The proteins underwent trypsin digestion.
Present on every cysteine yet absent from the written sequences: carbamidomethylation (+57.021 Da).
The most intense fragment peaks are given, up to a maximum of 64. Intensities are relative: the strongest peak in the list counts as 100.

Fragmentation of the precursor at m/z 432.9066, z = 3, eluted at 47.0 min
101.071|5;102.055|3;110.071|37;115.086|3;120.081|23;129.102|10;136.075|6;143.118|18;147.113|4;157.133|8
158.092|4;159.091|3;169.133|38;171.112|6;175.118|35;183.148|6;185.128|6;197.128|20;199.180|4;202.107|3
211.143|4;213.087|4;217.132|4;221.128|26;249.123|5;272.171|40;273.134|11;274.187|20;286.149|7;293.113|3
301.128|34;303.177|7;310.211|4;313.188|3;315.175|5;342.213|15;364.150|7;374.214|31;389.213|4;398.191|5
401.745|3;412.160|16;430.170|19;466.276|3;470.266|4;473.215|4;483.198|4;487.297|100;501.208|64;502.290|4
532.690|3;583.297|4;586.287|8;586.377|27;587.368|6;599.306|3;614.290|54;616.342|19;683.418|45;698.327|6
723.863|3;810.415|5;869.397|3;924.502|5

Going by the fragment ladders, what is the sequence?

At charge 3+, a precursor m/z of 432.9066 gives a neutral mass of 1295.698 Da.

y series (read from the C-terminus; start 19.018, water plus a proton):
y1 175.118: +156.100 = R
y2 303.177: +128.059 = Q
y3 374.214: +71.037 = A
y4 487.297: +113.083 = L/I
y6 683.418: +196.121 = a gap consistent with P + V
Final y -> MH+: 613.29 = an unresolved gap

b ladder, read from the N-terminal end, beginning with a proton (1.007):
b2 301.128: +300.121 = a gap consistent with H + Y, or N + W
b3 430.170: +129.042 = E
b4 501.208: +71.038 = A
b5 614.290: +113.082 = L/I
b7 810.415: +196.125 = a gap consistent with P + V

Together the steps give (300.121 Da)EAL(196.125 Da)LAQR, with each open stretch written as its mass. I and L are not distinguished.

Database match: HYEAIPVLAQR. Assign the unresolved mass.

300.121 Da is HY, whose residues add up to 300.122.
196.125 Da is PV, whose residues add up to 196.121.
Whole peptide: calculated 1295.699 Da, measured 1295.698.

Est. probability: 99%
Matched peaks:
- y4, 487.30
- b4, 501.21
- b5, 614.29
- y6, 683.42
- internal-PV-CO, 169.13
- imm H, 110.07
- y1, 175.12
- b2, 301.13
- y3, 374.21
- internal-PV, 197.13
- b3, 430.17
- b3-H2O, 412.16
- y6²⁺, 342.21
- a2, 273.13
- internal-AI-CO, 157.13
- y2, 303.18
- y2-NH3, 286.15
- internal-YEA, 364.15
- imm Y, 136.08
- internal-IP-CO, 183.15
- internal-AI, 185.13
- imm Q, 101.07
- b7, 810.42
- y4-NH3, 470.27
- a4, 473.22
- internal-IPV, 310.21
- y1-NH3, 158.09
- internal-IP, 211.14
- b4-H2O, 483.20
- internal-LAQ, 313.19
- imm E, 102.06
- internal-YE, 293.11